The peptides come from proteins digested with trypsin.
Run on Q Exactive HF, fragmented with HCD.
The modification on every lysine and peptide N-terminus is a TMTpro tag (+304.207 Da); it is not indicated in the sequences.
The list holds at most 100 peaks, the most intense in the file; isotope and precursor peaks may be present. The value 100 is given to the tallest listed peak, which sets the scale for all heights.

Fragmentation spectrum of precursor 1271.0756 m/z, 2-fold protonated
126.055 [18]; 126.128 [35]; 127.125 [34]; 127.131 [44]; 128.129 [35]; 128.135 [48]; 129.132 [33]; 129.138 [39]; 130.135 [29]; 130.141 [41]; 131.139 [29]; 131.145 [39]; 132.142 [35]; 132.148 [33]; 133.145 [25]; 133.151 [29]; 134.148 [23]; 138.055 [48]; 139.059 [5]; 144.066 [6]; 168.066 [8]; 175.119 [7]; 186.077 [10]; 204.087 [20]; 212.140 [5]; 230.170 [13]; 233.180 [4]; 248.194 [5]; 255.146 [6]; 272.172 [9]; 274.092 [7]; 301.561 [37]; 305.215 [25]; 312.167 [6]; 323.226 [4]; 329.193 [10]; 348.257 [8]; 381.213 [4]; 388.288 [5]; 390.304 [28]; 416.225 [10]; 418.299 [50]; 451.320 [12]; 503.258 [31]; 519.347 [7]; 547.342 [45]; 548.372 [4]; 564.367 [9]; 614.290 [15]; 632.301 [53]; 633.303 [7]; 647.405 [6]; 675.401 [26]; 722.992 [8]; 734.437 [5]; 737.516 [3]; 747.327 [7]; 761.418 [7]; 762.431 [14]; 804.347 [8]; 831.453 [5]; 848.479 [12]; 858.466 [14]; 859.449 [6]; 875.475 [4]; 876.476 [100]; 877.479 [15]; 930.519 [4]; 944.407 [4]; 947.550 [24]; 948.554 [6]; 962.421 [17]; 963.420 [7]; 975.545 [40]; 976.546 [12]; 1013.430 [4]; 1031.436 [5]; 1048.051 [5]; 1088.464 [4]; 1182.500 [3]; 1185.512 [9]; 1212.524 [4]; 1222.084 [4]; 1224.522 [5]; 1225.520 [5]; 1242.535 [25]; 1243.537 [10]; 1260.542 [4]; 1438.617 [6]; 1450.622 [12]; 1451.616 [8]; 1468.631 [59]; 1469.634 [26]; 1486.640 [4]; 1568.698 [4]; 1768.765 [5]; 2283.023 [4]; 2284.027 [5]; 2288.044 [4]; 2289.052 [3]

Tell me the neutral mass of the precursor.
2540.137 Da, where the mass equals 2 times (m/z − 1.00728).

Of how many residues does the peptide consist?
Residues: 22.

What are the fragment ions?
reporter ion (126.13) | reporter ion (127.13) | reporter ion (127.13) | reporter ion (128.13) | reporter ion (128.14) | reporter ion (129.13) | reporter ion (129.14) | reporter ion (130.14) | reporter ion (130.14) | reporter ion (131.14) | reporter ion (131.15) | reporter ion (132.14) | reporter ion (132.15) | reporter ion (133.15) | reporter ion (133.15) | reporter ion (134.15) | y1+ (175.12) | y2-NH3+ (255.15) | y2+ (272.17) | tag ion (305.22) | y3-NH3+ (312.17) | y3+ (329.19) | a1+ (390.30) | y4+ (416.23) | b1+ (418.30) | y5+ (503.26) | a2+ (519.35) | b2+ (547.34) | y6-H2O+ (614.29) | y6+ (632.30) | y6+ isotope (633.30) | a3+ (647.41) | b3+ (675.40) | a4+ (734.44) | y7+ (747.33) | b4+ (762.43) | y8+ (804.35) | a5+ (848.48) | b5-H2O+ (858.47) | b5-NH3+ (859.45) | b5+ (876.48) | b5+ isotope (877.48) | y10-H2O+ (944.41) | a6+ (947.55) | a6+ isotope (948.55) | y10+ (962.42) | y10+ isotope (963.42) | b6+ (975.55) | b6+ isotope (976.55) | y11-H3PO4+ (1031.44) | y12-H3PO4+ (1088.46) | y13-H3PO4+ (1185.51) | p-H3PO4++ (1222.08) | y14-H3PO4+ (1242.54) | y14-H3PO4+ isotope (1243.54) | y16-H3PO4+ (1468.63) | y16-H3PO4+ isotope (1469.63) | y19-H3PO4+ (1768.77)

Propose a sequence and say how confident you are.
- LEQSNVPEGPGS[Phospho]GTGDESSGPR [0.99]

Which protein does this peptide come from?
Spectrin beta chain (Sptbn2, Q68FG2), residues 2158 to 2179.

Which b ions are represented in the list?
b1, b2, b3, b4, b5 and b6.

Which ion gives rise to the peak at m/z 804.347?
That's y8+ at m/z 804.347, in other words the last 8 residues (GDESSGPR), charge 1+.